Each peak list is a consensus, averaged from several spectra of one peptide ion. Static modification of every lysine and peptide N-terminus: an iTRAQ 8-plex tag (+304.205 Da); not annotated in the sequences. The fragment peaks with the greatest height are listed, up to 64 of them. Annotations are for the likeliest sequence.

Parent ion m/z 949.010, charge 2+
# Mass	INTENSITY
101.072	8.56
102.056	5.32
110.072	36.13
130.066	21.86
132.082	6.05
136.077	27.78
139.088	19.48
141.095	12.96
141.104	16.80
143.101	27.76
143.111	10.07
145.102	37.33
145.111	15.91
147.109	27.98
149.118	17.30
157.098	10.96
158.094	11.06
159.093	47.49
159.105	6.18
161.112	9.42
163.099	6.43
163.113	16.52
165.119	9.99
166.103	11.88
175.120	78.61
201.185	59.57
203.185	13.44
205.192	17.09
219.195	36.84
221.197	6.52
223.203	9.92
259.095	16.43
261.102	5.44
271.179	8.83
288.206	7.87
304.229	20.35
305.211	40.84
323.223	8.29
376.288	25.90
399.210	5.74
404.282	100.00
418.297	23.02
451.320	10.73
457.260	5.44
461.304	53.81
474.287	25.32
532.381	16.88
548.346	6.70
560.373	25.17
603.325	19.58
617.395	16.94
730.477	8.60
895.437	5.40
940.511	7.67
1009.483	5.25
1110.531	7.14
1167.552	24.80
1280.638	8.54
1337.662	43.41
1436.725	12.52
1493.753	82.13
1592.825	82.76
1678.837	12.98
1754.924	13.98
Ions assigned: y1 at 175.12, y2 at 288.21, y3 at 474.29, y4 at 603.33, y6 at 895.44, y7 at 1009.48, y8 at 1110.53, y9 at 1167.55, y10 at 1280.64, y11 at 1337.66, y12 at 1436.73, y13 at 1493.75, b1 at 404.28, b2 at 461.30, b3 at 560.37, b4 at 617.40, b5 at 730.48, y1-NH3 at 158.09, y2-NH3 at 271.18, y3-NH3 at 457.26, a1 at 376.29, a3 at 532.38, precursor-NH3^2 at 940.51, internal GV at 157.10, internal EE at 259.10, imm E at 102.06, imm Y at 136.08, imm W at 159.09, intact tag at 305.21
Match: VGVGLGTNYEEWLR, 99%
PTMs: only the fixed ones
Elemental formula: C79[13C]7H133N22[15N]O25
Calculated monoisotopic mass: 1896.0048 Da
Cleavages seen: 12 of 13
Species: Escherichia coli
Stretches of unproven order: Y9-E10

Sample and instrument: The analysed material came from Escherichia coli. Note that fragmentation was by HCD.